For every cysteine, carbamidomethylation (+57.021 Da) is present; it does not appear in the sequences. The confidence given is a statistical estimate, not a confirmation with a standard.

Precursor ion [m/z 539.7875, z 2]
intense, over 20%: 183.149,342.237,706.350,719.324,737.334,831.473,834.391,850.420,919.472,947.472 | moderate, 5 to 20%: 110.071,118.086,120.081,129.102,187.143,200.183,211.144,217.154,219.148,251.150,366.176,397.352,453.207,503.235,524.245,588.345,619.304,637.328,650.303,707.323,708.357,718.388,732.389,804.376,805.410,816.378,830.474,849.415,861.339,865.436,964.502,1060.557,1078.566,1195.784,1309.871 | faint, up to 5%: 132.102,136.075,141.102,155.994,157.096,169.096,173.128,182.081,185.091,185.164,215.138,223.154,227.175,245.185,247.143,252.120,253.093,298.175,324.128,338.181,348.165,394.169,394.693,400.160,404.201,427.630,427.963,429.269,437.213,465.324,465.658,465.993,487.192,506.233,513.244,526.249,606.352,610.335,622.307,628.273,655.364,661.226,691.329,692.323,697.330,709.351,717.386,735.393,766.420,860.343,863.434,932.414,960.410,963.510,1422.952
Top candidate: HLDHFSPLI
Estimated confidence: secure, 99%
Alternative assignments: none close
Modified residues: none
Molecular formula: C51H75N13O13
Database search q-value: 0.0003
Precursor neutral mass: 1077.560 Da
Stretches of unproven order: H1-L2
Assigned peaks: 132.102 [y1] | 245.185 [y2] | 342.237 [y3] | 429.269 [y4] | 251.150 [b2] | 366.176 [b3] | 503.235 [b4] | 252.120 [b4^2] | 650.303 [b5] | 737.334 [b6] | 834.391 [b7] | 947.472 [b8] | 227.175 [y2-H2O] | 348.165 [b3-H2O] | 719.324 [b6-H2O] | 816.378 [b7-H2O] | 223.154 [a2] | 338.181 [a3] | 622.307 [a5] | 919.472 [a8] | 1078.566 [precursor] | 157.096 [int(SP-CO)] | 183.149 [int(PL-CO)] | 185.091 [int(SP)] | 211.144 [int(PL)] | 253.093 [int(DH)] | 298.175 [int(SPL)] | 400.160 [int(DHF)] | 487.192 [int(DHFS)] | 513.244 [int(LDHF)] | 110.071 [imm. H] | 120.081 [imm. F]

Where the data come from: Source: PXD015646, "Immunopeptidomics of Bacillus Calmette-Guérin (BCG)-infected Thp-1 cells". PMA-differentiated THP-1 cells infected with BCG-GFP; lysis, immunoprecipitation with W6/32 (HLA class I), acid elution, RP-HPLC cleanup into two pooled fractions (odd/even); nanoLC-MS/MS on Orbitrap Fusion Lumos, HCD, searched with no enzyme specificity. Sample details: organism: Homo sapiens infected with Mycobacterium bovis BCG; strain: THP-1; material: macrophage-like cells (PMA-differentiated); treatment: infection with BCG-GFP; extract: HLA class I-bound peptides (W6/32 immunoprecipitation); fraction: pooled odd HPLC fractions. The spectra come from peptides that were not subjected to protease digestion. For these measurements the instrument was Orbitrap Fusion Lumos.